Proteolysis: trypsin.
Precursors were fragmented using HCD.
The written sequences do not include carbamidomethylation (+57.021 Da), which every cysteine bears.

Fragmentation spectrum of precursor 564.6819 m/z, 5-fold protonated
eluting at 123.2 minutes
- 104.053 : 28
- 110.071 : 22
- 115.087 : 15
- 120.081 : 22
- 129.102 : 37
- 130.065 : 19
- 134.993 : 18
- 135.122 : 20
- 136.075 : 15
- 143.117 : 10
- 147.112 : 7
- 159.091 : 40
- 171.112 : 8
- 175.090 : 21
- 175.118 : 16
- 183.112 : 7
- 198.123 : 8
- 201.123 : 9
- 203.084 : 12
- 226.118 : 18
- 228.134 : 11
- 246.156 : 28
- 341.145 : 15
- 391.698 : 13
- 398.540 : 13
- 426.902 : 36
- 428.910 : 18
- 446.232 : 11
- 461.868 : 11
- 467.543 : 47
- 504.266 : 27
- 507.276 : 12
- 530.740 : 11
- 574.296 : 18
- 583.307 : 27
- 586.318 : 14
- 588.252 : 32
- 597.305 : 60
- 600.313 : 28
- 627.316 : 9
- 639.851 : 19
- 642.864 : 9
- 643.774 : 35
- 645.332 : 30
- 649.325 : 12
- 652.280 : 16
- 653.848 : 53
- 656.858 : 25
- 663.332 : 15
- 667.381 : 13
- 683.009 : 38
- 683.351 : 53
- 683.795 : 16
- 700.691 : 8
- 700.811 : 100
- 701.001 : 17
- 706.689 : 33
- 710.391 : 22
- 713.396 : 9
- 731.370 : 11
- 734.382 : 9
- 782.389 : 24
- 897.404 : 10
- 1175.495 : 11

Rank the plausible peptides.
LDKDEIRHWILPQDYDHAQAEAR 99%

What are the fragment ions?
175.118 y1, 246.156 y2, 446.232 y4, 574.296 y5, 645.332 y6, 782.389 y7, 391.698 y7 2+, 530.740 y9 2+, 1175.495 y10, 588.252 y10 2+, 652.280 y11 2+, 700.811 y12 2+, 467.543 y12 3+, 504.266 b8 2+, 597.305 b9 2+, 398.540 b9 3+, 653.848 b10 2+, 710.391 b11 2+, 627.316 y6-H2O, 643.774 y11-NH3 2+, 201.123 a2, 198.123 int. PQ-CO, 226.118 int. PQ, 341.145 int. PQD, 110.071 immonium H, 136.075 immonium Y, 159.091 immonium W

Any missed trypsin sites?
The sequence shows 2: after K3 and R7.

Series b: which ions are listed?
b8, b9, b10 and b11.